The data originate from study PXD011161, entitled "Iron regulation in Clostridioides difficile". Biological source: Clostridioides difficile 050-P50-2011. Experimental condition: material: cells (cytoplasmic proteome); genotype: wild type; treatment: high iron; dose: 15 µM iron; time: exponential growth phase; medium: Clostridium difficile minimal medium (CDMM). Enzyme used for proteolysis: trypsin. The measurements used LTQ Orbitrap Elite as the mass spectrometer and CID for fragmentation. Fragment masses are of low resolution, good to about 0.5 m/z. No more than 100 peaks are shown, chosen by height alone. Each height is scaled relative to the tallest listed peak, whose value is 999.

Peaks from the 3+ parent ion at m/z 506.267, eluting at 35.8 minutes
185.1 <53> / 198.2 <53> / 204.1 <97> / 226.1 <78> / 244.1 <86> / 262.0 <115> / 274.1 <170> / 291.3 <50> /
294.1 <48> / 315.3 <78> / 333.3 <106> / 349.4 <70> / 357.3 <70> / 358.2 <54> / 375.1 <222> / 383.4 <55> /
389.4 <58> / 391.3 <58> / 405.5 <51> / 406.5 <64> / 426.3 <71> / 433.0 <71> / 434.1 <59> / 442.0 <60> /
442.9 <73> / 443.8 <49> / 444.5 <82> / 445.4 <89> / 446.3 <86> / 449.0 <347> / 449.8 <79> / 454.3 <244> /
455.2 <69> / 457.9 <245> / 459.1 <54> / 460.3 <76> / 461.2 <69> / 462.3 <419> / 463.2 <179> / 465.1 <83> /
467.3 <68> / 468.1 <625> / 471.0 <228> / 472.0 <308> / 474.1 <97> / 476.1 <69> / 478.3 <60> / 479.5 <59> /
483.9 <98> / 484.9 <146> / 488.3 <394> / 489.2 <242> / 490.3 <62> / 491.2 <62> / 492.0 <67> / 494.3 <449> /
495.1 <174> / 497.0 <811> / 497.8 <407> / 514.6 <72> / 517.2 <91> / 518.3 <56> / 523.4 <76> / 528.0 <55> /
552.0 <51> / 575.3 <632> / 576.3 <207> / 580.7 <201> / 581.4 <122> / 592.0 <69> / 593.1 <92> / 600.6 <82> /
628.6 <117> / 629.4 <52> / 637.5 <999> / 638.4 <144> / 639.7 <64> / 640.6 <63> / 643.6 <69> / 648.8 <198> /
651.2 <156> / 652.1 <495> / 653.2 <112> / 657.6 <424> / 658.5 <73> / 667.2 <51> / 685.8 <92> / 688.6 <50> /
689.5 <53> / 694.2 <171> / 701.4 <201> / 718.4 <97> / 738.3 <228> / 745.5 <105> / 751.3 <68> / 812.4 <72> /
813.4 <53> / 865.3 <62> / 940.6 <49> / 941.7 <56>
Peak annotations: y2 +GK at 204.1, y3 +E at 333.3, y4 +E at 462.3, y5 +I at 575.3, y9++ at 523.4, y10++ +D at 580.7, y11++ +L at 637.5, y12++ +K at 701.4, y12+++ at 468.1, b2 +N[Deamidated]K at 244.1, b3 +L at 357.3, b10++ at 593.1, b11++ +E at 657.6, b12++ +G at 685.8, b4-H2O at 454.3, b8++ or b4 at 472.0, y4 isotope at 463.2, y5 isotope at 576.3
Proposed sequence: N[Deamidated]KLDKDNIIEEGK, probability 98%
Modifications: deamidation on N1 | Share of listed intensity explained: 34% | Bonds covered: 9 of 12 | Precursor neutral mass: 1515.779 Da | Order not fixed by the main ion series: K5-I8